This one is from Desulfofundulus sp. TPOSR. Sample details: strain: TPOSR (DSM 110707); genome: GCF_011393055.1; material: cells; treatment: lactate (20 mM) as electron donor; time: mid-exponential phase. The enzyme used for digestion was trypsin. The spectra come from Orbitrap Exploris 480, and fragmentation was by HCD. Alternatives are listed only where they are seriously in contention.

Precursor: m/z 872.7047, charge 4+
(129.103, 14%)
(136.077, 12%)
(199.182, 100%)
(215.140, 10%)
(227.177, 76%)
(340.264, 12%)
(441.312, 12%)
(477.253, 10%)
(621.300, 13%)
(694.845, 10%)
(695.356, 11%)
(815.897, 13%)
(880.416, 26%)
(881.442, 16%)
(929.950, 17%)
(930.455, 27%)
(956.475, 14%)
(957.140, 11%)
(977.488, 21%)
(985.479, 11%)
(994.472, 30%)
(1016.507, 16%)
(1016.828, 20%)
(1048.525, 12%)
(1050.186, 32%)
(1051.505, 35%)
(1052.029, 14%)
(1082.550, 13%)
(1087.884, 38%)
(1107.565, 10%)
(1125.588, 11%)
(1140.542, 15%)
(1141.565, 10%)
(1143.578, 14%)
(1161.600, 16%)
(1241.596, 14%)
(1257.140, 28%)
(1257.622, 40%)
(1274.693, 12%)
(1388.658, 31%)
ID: LLLTYQDKPMAILEVEEIFTYDKQEMAQK, secure
Mods: none | Formula: C158H251N35O49S2 | Error: +6.6 ppm | Matched intensity: 73% | Bond coverage: 15 of 28 | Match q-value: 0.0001 | From protein: sulfate adenylyltransferase (SAMN02745219_03055, A0A1M6L4S9) | Location: 100-128
Fragment ions: 129.103 is y1-H2O, 136.077 is imm(Y), 199.182 is a2, 215.140 is internal LT, 227.177 is b2, 340.264 is b3, 441.312 is b4, 477.253 is y4, 621.300 is y10^2, 694.845 is y11^2, 815.897 is y13^2, 880.416 is y14^2, 929.950 is y15^2, 930.455 is y15^2 iso1, 977.488 is y8, 985.479 is y16-H2O^2, 994.472 is y16^2, 1016.507 is y25^3, 1050.186 is y26^3, 1087.884 is y27^3, 1107.565 is y18^2, 1125.588 is y28^3, 1140.542 is y9, 1241.596 is y10, 1257.140 is y21^2, 1274.693 is b11, 1388.658 is y11